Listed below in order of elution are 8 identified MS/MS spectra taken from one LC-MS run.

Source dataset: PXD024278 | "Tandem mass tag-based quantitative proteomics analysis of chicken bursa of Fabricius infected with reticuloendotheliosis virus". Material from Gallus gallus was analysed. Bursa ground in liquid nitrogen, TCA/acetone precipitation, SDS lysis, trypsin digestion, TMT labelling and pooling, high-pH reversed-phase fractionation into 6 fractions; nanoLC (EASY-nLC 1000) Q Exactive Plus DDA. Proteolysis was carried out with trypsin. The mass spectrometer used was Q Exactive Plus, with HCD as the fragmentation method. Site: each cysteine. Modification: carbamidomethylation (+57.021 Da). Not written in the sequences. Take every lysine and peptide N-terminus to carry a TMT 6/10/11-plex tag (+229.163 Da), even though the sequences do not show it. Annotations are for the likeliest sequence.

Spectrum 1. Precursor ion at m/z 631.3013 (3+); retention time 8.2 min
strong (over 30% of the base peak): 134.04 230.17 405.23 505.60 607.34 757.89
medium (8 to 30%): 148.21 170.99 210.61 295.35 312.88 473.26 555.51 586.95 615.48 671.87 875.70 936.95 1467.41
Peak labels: 134.04 is y1, 607.34 is b6^2, 671.87 is b7^2, 757.89 is b9^2, 230.17 is whole tag
Sequence: KREPEDEGDEDD (0.90)
Molecular formula: C71[13C]8H124N18[15N]2O33 | Theoretical neutral mass: 1890.8849 Da | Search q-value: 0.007

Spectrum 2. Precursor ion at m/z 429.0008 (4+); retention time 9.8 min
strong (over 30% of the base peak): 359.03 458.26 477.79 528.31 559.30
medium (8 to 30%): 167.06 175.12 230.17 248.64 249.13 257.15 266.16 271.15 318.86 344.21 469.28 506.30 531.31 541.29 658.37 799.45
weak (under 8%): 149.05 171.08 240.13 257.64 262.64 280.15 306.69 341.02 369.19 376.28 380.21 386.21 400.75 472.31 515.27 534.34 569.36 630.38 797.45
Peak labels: 175.12 is y1, 386.21 is y3, 400.75 is y5^2, 477.79 is y7^2, 318.86 is y7^3, 528.31 is y8^2, 344.21 is b1, 458.26 is b2, 559.30 is b3, 658.37 is b4, 271.15 is y2-H2O, 369.19 is y3-NH3, 469.28 is y7-NH3^2, 541.29 is b3-H2O, 531.31 is a3, 630.38 is a4, 472.31 is internal-GGK, 569.36 is internal-KPN, 230.17 is whole tag
Sequence: NNTVTPGGKPNR (0.99)
Molecular formula: C67[13C]8H127N21[15N]2O22 | Theoretical neutral mass: 1711.9735 Da | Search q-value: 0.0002

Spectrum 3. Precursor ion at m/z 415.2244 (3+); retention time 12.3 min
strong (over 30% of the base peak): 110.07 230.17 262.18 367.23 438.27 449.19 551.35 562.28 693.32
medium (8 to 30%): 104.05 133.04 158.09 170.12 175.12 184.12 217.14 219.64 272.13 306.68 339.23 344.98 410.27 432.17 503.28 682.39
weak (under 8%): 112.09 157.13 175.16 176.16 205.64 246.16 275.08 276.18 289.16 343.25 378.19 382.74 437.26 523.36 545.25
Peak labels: 175.12 is y1, 289.16 is y2, 449.19 is y3, 562.28 is y4, 693.32 is y5, 367.23 is b1, 184.12 is b1^2, 438.27 is b2, 219.64 is b2^2, 551.35 is b3, 276.18 is b3^2, 682.39 is b4, 158.09 is y1-NH3, 272.13 is y2-NH3, 432.17 is y3-NH3, 545.25 is y4-NH3, 339.23 is a1, 410.27 is a2, 523.36 is a3, 275.08 is internal-CN, 104.05 is immonium M, 110.07 is immonium H, 112.09 is immonium R-NH3, 133.04 is immonium C(cam), 230.17 is whole tag
Sequence: HAIMICNR (0.99)
Molecular formula: C49[13C]4H91N16[15N]O13S2 | Theoretical neutral mass: 1242.6528 Da | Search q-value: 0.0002

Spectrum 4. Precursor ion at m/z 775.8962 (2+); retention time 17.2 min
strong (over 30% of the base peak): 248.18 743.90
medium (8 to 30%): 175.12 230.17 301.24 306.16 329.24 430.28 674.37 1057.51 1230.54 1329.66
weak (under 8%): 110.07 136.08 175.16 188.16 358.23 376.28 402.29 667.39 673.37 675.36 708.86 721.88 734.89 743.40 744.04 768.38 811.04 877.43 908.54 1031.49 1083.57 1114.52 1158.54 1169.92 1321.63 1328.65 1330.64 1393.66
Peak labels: 175.12 is y1, 306.16 is y2, 877.43 is y8, 329.24 is b1, 430.28 is b2, 674.37 is b4, 1057.51 is y10-CH4SO, 667.39 is b5-CH4SO, 908.54 is b7-CH4SO, 301.24 is a1, 402.29 is a2, 743.90 is precursor-CH4SO^2, 230.17 is whole tag
Sequence: VTPM(ox)GLQSGEMR (0.90)
Molecular formula: C61[13C]4H112N17[15N]O21S2 | Theoretical neutral mass: 1549.7795 Da | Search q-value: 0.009

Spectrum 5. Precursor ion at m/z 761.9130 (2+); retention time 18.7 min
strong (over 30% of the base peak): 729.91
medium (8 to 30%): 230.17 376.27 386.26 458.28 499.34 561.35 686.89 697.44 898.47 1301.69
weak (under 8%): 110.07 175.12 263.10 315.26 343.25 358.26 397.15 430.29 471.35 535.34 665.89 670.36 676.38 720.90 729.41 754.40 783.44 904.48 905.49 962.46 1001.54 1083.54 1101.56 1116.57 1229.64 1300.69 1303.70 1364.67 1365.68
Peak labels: 376.27 is y1, 561.35 is y3, 676.38 is y4, 343.25 is b1, 458.28 is b2, 962.46 is b6, 358.26 is y1-H2O, 1001.54 is y7-CH4SO, 1116.57 is y8-CH4SO, 670.36 is b4-CH4SO, 783.44 is b5-CH4SO, 898.47 is b6-CH4SO, 1083.54 is b8-CH4SO, 315.26 is a1, 430.29 is a2, 729.91 is precursor-CH4SO^2, 230.17 is whole tag
Sequence: LDM(ox)EIDGQK (0.99)
Molecular formula: C59[13C]8H113N13[15N]2O22S | Theoretical neutral mass: 1521.8114 Da | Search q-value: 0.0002

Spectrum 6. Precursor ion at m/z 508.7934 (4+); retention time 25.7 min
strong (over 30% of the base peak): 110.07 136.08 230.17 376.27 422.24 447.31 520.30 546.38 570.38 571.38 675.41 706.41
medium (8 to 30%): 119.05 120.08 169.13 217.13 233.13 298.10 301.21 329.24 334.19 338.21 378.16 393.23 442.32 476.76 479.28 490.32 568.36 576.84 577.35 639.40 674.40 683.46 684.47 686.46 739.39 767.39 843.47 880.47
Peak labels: 376.27 is y1, 447.31 is y2, 546.38 is y3, 706.41 is y4, 843.47 is y5, 422.24 is y5^2, 520.30 is y7^2, 576.84 is y8^2, 393.23 is b1, 767.39 is b4, 880.47 is b5, 479.28 is a2, 739.39 is a4, 298.10 is internal-HC, 334.19 is internal-PVH, 110.07 is immonium H, 136.08 is immonium Y, 230.17 is whole tag
Sequence: YNPYLIPVHCVAK (0.99)
Molecular formula: C90[13C]8H152N20[15N]2O22S | Theoretical neutral mass: 2031.1381 Da | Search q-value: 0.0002
Another precursor seems to contribute: VIQLYPSNK, charge 3, m/z 507.31; its peaks: 442.32 is b2, 490.32 is y2, 570.38 is b3, 577.35 is y3, 674.40 is y4, 683.46 is b4

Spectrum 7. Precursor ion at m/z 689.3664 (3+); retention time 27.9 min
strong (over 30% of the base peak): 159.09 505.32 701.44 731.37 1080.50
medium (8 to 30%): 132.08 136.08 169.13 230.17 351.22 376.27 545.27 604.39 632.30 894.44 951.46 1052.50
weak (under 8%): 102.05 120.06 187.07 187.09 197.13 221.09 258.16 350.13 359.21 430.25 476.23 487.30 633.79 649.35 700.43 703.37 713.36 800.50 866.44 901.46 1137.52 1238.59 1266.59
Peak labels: 376.27 is y1, 505.32 is y2, 604.39 is y3, 701.44 is y4, 351.22 is y4^2, 800.50 is y5, 359.21 is b1, 430.25 is b2, 545.27 is b3, 632.30 is b4, 731.37 is b5, 894.44 is b6, 951.46 is b7, 1080.50 is b8, 1266.59 is b9, 487.30 is y2-H2O, 713.36 is b5-H2O, 866.44 is a6, 1052.50 is a8, 1238.59 is a9, 169.13 is internal-VP-CO, 187.07 is internal-AD, 197.13 is internal-VP, 221.09 is internal-YG, 350.13 is internal-YGE, 102.05 is immonium E, 136.08 is immonium Y, 159.09 is immonium W, 230.17 is whole tag
Sequence: EADSVYGEWVPVEK (0.99)
Molecular formula: C89[13C]8H146N18[15N]2O29 | Theoretical neutral mass: 2065.0774 Da | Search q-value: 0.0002

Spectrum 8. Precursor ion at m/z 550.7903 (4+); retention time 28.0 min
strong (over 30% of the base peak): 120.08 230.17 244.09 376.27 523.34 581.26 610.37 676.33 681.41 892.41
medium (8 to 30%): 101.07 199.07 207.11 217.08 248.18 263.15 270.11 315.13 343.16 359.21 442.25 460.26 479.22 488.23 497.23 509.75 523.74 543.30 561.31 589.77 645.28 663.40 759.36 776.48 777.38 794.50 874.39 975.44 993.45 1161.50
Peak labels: 376.27 is y1, 523.34 is y2, 610.37 is y3, 681.41 is y4, 794.50 is y5, 359.21 is b1, 460.26 is b2, 561.31 is b3, 676.33 is b4, 777.38 is b5, 892.41 is b6, 993.45 is b7, 663.40 is y4-H2O, 776.48 is y5-H2O, 442.25 is b2-H2O, 543.30 is b3-H2O, 759.36 is b5-H2O, 874.39 is b6-H2O, 975.44 is b7-H2O, 1161.50 is b9-H2O, 199.07 is internal-TD-H2O, 217.08 is internal-TD, 244.09 is internal-DQ, 315.13 is internal-ADQ, 343.16 is internal-DQV, 101.07 is immonium Q, 120.08 is immonium F, 230.17 is whole tag
Sequence: ETTDTDTADQVIASFK (0.99)
Molecular formula: C89[13C]8H156N20[15N]2O35 | Theoretical neutral mass: 2199.1313 Da | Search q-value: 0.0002